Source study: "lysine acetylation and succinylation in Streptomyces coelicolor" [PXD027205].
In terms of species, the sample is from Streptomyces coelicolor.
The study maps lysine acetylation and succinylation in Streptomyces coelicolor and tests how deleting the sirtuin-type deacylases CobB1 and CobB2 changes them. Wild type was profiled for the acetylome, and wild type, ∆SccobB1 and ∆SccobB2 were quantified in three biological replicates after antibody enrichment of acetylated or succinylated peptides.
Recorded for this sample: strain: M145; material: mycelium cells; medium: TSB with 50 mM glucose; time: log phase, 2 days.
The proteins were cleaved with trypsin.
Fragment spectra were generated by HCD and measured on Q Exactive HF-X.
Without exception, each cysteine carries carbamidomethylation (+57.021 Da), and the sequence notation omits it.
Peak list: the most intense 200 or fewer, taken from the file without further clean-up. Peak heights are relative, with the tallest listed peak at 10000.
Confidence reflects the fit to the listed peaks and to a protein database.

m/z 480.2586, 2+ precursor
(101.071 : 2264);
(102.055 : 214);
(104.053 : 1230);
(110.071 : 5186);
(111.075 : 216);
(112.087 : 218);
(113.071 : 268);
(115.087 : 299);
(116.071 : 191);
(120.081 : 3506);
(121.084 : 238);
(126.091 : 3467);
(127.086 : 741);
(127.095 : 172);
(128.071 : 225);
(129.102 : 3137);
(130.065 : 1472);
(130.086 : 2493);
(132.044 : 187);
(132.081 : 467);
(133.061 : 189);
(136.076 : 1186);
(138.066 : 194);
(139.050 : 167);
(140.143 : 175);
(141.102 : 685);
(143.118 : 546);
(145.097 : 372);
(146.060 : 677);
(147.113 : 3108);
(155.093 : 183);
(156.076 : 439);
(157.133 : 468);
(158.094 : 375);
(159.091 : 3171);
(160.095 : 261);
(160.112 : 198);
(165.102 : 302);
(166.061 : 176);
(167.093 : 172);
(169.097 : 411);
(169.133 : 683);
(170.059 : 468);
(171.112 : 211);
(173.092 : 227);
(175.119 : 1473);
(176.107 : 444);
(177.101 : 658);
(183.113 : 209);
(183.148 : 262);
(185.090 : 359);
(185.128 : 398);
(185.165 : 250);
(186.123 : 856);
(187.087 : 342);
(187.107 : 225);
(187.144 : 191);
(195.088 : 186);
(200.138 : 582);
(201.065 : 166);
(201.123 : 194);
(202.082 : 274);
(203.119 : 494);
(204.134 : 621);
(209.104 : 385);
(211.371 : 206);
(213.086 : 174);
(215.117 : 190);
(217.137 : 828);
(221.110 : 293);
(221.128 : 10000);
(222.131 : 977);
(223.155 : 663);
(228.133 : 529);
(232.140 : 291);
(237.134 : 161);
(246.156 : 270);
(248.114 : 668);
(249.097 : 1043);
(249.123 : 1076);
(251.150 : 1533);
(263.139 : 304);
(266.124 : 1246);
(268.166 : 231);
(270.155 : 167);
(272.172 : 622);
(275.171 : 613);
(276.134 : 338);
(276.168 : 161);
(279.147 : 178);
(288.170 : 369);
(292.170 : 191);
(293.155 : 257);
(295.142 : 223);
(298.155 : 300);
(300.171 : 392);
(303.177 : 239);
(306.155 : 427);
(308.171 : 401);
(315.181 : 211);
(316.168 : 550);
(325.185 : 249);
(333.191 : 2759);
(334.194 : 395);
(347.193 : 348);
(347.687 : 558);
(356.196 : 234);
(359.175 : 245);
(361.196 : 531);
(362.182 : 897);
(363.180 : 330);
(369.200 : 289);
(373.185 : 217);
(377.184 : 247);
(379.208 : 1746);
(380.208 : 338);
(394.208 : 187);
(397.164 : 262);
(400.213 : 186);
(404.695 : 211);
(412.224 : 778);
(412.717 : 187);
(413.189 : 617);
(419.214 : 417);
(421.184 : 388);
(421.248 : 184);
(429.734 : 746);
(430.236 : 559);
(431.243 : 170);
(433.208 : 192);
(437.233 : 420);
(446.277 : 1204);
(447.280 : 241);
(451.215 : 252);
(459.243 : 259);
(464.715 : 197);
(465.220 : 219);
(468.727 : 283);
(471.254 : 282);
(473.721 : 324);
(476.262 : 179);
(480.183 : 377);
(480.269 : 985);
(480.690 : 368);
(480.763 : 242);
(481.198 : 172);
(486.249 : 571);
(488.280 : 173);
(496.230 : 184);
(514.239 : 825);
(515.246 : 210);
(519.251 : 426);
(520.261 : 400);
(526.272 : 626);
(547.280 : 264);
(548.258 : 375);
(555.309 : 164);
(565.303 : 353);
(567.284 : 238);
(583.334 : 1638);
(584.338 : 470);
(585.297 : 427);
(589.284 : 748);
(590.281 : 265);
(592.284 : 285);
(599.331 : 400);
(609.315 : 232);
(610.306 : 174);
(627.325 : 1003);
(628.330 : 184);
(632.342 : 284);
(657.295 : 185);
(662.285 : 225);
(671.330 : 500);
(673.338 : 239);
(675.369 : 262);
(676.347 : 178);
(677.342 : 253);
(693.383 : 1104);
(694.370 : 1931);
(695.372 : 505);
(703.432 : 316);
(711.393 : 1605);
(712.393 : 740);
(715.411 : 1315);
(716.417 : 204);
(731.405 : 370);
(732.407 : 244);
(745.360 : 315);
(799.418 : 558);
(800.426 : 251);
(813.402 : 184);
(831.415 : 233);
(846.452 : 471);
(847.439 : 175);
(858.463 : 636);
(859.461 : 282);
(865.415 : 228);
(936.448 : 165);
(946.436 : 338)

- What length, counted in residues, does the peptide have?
  The peptide is 7 residues long.

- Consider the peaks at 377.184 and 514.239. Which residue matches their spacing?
  The gap equals 137.055 and corresponds to histidine (H), which has a residue mass of 137.059.

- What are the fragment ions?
    147.113 y1+ +K
  333.191 y2+ +W
  446.277 y3+ +L
  583.334 y4+ +H
  292.170 y4++
  711.393 y5+ +Q
  356.196 y5++
  858.463 y6+ +F
  429.734 y6++
  249.123 b2+ +TF
  377.184 b3+ +Q
  514.239 b4+ +H
  627.325 b5+ +L
  813.402 b6+ +W
  129.102 y1-H2O+
  130.086 y1-NH3+
  315.181 y2-H2O+
  316.168 y2-NH3+
  694.370 y5-NH3+
  347.687 y5-NH3++
  359.175 b3-H2O+
  496.230 b4-H2O+
  609.315 b5-H2O+
  221.128 a2+
  486.249 a4+
  599.331 a5+
  471.254 p-H2O++
  223.155 internal HL-CO
  251.150 internal HL
  266.124 internal QH
  276.134 internal FQ
  300.171 internal LW
  379.208 internal QHL
  413.189 internal FQH
  101.071 immonium Q
  110.071 immonium H
  120.081 immonium F
  159.091 immonium W
  111.075 immonium H 13C
  121.084 immonium F 13C
  160.095 immonium W 13C
  222.131 a2+ 13C
  334.194 y2+ 13C
  380.208 internal QHL 13C
  430.236 y6++ 13C
  447.280 y3+ 13C
  515.246 b4+ 13C
  584.338 y4+ 13C
  628.330 b5+ 13C
  695.372 y5-NH3+ 13C
  712.393 y5+ 13C
  859.461 y6+ 13C

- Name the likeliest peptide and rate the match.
  1. TFQHLWK | 0.99